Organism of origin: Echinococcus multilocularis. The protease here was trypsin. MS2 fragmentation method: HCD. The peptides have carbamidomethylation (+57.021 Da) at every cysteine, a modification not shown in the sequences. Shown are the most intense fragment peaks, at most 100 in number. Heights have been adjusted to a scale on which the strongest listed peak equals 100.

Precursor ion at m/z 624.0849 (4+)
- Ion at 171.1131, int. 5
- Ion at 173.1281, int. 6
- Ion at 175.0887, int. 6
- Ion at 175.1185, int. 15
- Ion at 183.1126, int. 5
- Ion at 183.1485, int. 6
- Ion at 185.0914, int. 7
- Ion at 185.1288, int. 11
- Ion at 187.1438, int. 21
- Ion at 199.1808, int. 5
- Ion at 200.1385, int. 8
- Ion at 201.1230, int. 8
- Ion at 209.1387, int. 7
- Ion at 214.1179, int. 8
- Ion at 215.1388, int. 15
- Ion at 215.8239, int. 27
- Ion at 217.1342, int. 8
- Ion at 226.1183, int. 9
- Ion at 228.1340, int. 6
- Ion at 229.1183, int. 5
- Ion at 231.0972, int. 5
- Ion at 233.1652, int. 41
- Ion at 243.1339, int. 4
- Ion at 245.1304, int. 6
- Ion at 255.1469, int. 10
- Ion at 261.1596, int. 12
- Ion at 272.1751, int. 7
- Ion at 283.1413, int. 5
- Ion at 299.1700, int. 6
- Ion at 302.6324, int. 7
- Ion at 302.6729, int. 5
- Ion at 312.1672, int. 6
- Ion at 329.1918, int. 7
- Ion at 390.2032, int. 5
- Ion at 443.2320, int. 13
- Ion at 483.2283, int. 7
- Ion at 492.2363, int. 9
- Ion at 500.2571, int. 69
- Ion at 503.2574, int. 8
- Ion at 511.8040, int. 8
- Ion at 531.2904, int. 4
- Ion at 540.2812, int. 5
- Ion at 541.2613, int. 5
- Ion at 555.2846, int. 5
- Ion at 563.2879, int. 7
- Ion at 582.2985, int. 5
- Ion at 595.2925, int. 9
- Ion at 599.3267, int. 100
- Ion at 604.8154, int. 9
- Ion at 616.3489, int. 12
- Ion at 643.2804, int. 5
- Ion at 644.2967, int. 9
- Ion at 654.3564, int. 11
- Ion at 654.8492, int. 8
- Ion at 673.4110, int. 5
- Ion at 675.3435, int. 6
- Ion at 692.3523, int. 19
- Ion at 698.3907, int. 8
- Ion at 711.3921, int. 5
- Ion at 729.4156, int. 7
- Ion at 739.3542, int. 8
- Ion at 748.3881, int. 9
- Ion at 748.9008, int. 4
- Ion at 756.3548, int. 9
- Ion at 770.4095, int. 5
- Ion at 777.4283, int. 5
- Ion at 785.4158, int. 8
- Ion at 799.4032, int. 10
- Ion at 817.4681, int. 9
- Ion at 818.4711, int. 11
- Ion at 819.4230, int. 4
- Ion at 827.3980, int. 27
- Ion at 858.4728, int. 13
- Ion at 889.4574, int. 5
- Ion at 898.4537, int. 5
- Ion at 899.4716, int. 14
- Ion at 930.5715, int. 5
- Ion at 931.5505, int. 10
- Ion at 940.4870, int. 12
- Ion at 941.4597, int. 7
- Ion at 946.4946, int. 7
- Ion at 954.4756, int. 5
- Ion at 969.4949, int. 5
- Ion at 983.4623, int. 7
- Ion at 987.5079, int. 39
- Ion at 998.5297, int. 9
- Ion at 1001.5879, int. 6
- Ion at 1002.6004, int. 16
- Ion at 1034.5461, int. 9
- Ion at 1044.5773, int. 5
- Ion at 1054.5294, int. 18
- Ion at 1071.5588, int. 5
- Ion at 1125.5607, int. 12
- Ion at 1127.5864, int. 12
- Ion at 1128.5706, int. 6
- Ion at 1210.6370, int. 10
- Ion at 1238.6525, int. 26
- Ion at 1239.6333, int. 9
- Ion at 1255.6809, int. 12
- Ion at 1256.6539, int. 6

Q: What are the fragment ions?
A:
ion	m/z
y1 +R	175.12
y2 +P	272.18
y3 +G	329.19
y4 +N	443.23
y5 +G	500.26
y6 +V	599.33
y7 +V	698.39
y8 +S	785.42
y9 +N	899.47
y10 +V	998.53
y11 +E	1127.59
y12 +K	1255.68
y15^2+ +NAL	777.43
y22^3+	770.41
b2 +AI	185.13
b7	756.35
b8 +A	827.40
b9 +L	940.49
b10 +N	1054.53
b11 +A	1125.56
b11^2+	563.29
b12 +L	1238.65
b14^2+ +KE	748.39
b17^2+ +VNS	898.45
y2-17	255.15
y3-17	312.17
y5-17	483.23
y6-17	582.30
y11-18^2+	555.28
y14-18^2+	711.39
b17-18^2+	889.46
a8	799.40
LN-28 internal	200.14
EV-28 internal	201.12
VN internal	214.12
LN internal	228.13
EV internal	229.12
NAL internal	299.17

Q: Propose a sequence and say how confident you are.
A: AIADRDNALNALKEVNSVVGNGPR
Reliability: 99%

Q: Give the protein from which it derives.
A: Rab11 family interacting protein 4A (A0A068Y9A2), residues 339 to 362.

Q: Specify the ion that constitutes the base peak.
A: The signal at m/z 599.3267 corresponds to y6, namely the last 6 residues (VGNGPR), charge 1+.